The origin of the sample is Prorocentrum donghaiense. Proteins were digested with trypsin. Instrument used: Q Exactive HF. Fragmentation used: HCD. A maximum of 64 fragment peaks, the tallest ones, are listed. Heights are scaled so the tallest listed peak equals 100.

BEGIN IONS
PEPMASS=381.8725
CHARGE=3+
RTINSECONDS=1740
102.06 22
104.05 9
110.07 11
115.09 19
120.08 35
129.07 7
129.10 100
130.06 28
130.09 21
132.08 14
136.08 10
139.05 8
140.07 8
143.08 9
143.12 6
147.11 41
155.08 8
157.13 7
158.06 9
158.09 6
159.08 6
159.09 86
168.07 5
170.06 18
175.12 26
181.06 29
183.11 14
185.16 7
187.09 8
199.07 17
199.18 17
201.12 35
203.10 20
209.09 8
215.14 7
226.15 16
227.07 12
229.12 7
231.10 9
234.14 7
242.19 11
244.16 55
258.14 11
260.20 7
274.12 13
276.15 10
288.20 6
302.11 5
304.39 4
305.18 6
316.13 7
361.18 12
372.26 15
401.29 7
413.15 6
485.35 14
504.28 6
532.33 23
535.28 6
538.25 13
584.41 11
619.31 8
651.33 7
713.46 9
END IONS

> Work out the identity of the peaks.
147.11	y1 +K
244.16	y2 +P
372.26	y3 +K
485.35	y4 +L
584.41	y5 +V
713.46	y6 +E
129.10	y1-H2O
130.09	y1-NH3
226.15	y2-H2O
227.07	b2-H2O
413.15	b3-H2O
102.06	a1
159.09	immonium W

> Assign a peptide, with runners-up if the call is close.
EDWEVLKPK
Estimated confidence: firm

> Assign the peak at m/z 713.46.
The ion observed at m/z 713.46 is y6. It represents the last 6 residues (EVLKPK), charge 1+.

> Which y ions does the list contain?
y1, y2, y3, y4, y5 and y6.

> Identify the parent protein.
Calreticulin (PCOR1329_LOCUS6766, A0ABN9PZZ3, Prorocentrum cordatum), residues 198 to 206 (not unique: other genes encoding it, 2).